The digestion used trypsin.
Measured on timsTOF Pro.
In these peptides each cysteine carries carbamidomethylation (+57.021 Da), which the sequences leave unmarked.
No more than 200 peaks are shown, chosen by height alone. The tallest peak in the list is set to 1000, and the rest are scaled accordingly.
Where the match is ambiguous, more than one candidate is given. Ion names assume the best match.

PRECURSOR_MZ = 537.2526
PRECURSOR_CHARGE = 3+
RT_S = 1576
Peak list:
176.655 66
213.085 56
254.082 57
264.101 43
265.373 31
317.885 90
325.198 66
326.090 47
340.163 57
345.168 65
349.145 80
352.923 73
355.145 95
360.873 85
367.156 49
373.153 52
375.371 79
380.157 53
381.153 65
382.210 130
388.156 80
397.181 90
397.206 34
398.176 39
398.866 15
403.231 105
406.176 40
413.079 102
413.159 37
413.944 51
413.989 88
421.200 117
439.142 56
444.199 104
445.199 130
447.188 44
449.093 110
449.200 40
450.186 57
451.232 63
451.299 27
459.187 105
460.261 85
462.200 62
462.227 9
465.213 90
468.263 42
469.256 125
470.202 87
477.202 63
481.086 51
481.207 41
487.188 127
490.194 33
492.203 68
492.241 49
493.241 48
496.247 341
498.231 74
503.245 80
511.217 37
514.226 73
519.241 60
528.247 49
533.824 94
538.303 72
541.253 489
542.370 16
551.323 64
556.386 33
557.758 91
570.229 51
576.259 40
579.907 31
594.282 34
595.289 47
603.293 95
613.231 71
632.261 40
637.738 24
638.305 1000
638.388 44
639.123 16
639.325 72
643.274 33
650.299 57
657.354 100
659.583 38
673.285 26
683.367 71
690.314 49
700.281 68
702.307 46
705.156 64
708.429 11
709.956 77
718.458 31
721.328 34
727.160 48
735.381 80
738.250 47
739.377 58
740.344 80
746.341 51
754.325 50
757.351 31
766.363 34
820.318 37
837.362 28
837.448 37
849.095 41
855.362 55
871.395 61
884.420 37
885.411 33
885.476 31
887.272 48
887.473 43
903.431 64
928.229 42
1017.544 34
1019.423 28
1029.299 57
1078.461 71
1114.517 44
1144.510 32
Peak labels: 444.20 [y3 +CHK]; 541.25 [y4 +P]; 638.31 [y5 +P]; 1114.52 [y9]; 557.76 [y9^2]; 340.16 [b3 +NPQ]; 397.18 [b4 +G]; 496.25 [b5 +V]; 871.40 [b8 +PDY]; 721.33 [y6-18]; 884.42 [y7-18]; 380.16 [b4-17]; 690.31 [b7-18]; 355.15 [internal-PPC]; 382.21 [internal-PQGV]; 492.20 [internal-PPCH]; 594.28 [internal-PQGVPD]
First choice: NPQGVPDYTPPCHK, probability 0.99
Formula: C70H104N20O22S
Theoretical neutral mass: 1608.7355 Da
Precursor error: +0.3 ppm
Intensity explained: 31%
Bonds covered: 7 of 13
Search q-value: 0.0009
Order not shown by the fragments: N1-Q3, P6-Y8, C12-K14